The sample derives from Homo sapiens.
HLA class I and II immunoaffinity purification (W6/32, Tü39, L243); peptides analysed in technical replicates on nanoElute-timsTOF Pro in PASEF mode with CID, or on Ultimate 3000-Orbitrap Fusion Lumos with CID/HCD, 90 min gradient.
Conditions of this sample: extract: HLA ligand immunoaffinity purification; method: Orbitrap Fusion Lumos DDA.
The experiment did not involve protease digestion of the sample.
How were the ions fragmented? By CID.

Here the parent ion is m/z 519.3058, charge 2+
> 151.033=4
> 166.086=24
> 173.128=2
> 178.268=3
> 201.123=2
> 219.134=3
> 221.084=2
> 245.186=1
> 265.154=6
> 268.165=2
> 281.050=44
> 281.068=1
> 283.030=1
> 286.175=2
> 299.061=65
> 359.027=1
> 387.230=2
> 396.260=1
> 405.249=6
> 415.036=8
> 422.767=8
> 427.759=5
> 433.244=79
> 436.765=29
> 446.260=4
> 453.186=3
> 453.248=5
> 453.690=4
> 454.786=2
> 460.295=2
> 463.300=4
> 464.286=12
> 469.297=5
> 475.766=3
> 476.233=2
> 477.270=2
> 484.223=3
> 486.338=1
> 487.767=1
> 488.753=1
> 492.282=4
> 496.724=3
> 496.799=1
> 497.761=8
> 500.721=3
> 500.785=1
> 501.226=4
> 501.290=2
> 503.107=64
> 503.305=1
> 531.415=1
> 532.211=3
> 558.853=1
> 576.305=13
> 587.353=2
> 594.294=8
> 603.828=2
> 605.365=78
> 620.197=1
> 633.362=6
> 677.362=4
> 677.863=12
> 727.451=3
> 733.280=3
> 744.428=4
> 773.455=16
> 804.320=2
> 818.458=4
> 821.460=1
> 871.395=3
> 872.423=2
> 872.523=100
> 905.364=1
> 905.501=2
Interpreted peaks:
ion	m/z
y1	166.086
internal-LS-28	173.128
internal-LS	201.123
y2	265.154
b7^2	387.230
b3	405.249
b8-18^2	427.759
y4	433.244
b8^2	436.765
internal-YLSI	477.270
b4	492.282
b5-18	587.353
b5	605.365
y6	633.362
b7	773.455
b8	872.523
Candidate: KYLSIPAVF
Match probability: 99%
Modifications: none | Chemical formula: C52H80N10O12 | Theoretical neutral mass: 1036.5957 Da | Precursor error: +1.3 ppm | Bond coverage: 5 of 8 | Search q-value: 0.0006 | Residues whose order the peaks leave open: K1-L3, P6-A7
Apparently also in the isolation window: VPAPVPLM(ox)SL/2 at m/z 520.30, with y2 219.134, b3 268.165, b5 464.286, y5 576.305, b8 821.460